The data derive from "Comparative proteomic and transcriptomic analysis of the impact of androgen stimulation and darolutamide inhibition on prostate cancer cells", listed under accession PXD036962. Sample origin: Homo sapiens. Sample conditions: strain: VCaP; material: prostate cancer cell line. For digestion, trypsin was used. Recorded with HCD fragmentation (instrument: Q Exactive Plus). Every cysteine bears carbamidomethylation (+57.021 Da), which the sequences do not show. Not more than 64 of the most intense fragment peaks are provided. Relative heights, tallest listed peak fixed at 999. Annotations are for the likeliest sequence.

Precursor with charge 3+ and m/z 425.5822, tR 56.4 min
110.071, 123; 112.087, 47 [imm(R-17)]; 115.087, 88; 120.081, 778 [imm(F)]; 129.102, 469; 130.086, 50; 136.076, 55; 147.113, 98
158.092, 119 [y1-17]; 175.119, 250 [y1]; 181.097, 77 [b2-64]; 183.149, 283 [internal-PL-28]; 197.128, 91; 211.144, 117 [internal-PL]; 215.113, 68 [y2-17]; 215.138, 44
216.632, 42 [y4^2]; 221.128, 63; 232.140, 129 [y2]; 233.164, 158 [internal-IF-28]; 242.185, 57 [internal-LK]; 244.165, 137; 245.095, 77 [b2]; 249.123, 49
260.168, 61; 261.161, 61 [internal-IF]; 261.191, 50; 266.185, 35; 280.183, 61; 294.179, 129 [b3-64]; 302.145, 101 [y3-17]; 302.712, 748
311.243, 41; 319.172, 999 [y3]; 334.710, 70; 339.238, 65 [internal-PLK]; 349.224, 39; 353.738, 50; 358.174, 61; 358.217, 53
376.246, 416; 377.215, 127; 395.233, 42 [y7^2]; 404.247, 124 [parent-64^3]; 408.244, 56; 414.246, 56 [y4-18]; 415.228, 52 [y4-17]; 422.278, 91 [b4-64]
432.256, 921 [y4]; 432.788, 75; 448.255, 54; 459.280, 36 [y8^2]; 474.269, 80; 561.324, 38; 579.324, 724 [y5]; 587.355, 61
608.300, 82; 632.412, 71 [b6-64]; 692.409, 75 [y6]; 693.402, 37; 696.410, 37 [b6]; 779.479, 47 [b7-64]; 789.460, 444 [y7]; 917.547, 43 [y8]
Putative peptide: M(+15.99)PLKPIFLSGR
Match confidence: very high
PTMs: oxidation on M1
Theoretical neutral mass: 1273.7217 Da
Error: +2.4 ppm
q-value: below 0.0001
Organism: Homo sapiens
Neutral mass: 1273.725 Da
Order not shown by the fragments: M1-P2